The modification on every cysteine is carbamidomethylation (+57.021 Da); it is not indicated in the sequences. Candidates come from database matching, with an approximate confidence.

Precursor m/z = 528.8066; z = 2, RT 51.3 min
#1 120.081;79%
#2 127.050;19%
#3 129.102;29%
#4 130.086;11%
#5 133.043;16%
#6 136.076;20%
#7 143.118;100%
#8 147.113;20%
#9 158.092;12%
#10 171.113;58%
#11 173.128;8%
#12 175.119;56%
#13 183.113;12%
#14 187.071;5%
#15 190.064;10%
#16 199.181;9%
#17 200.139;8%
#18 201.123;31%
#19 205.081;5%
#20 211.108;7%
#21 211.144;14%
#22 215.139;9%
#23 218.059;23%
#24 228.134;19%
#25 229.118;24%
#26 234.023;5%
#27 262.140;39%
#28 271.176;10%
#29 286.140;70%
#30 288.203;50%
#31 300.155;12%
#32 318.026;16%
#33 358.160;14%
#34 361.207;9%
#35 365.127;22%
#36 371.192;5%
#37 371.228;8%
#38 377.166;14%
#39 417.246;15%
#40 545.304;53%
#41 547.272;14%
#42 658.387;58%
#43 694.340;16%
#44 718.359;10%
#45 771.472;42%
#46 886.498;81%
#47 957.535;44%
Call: VADLLQEIR
Match probability: 99%
PTMs: none
Mass error: +1.1 ppm
Explained intensity: 60%
Bonds covered: 8 of 8
Source protein: Tryptophan synthase alpha chain (trpA, Q31R76)
Protein positions: 192-200
Organism: Synechococcus elongatus
Residues whose order the peaks leave open: none
Annotation:
#1 120.081;79% [?]
#2 127.050;19% [?]
#3 129.102;29% [?]
#4 130.086;11% [?]
#5 133.043;16% [?]
#6 136.076;20% [?]
#7 143.118;100% [a2]
#8 147.113;20% [?]
#9 158.092;12% [y1-NH3]
#10 171.113;58% [b2]
#11 173.128;8% [?]
#12 175.119;56% [y1]
#13 183.113;12% [?]
#14 187.071;5% [int. AD]
#15 190.064;10% [?]
#16 199.181;9% [?]
#17 200.139;8% [?]
#18 201.123;31% [int. DL-CO]
#19 205.081;5% [?]
#20 211.108;7% [?]
#21 211.144;14% [?]
#22 215.139;9% [?]
#23 218.059;23% [?]
#24 228.134;19% [?]
#25 229.118;24% [int. DL]
#26 234.023;5% [?]
#27 262.140;39% [?]
#28 271.176;10% [y2-NH3]
#29 286.140;70% [b3]
#30 288.203;50% [y2]
#31 300.155;12% [int. ADL]
#32 318.026;16% [?]
#33 358.160;14% [?]
#34 361.207;9% [?]
#35 365.127;22% [?]
#36 371.192;5% [int. LQE]
#37 371.228;8% [?]
#38 377.166;14% [?]
#39 417.246;15% [y3]
#40 545.304;53% [y4]
#41 547.272;14% [?]
#42 658.387;58% [y5]
#43 694.340;16% [?]
#44 718.359;10% [?]
#45 771.472;42% [y6]
#46 886.498;81% [y7]
#47 957.535;44% [y8]

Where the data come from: Source species: Synechococcus elongatus PCC 7942 = FACHB-805. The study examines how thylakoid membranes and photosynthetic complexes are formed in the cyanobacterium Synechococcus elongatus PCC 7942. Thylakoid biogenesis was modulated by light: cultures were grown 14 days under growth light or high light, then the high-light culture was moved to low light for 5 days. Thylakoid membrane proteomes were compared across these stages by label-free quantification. Sample conditions: strain: PCC 7942; material: isolated thylakoid membranes; genotype: wild type; medium: BG11; treatment: growth light (40 µmol photons m-2 s-1); time: 14 days. The protease used was trypsin. Instrument of acquisition: Q Exactive.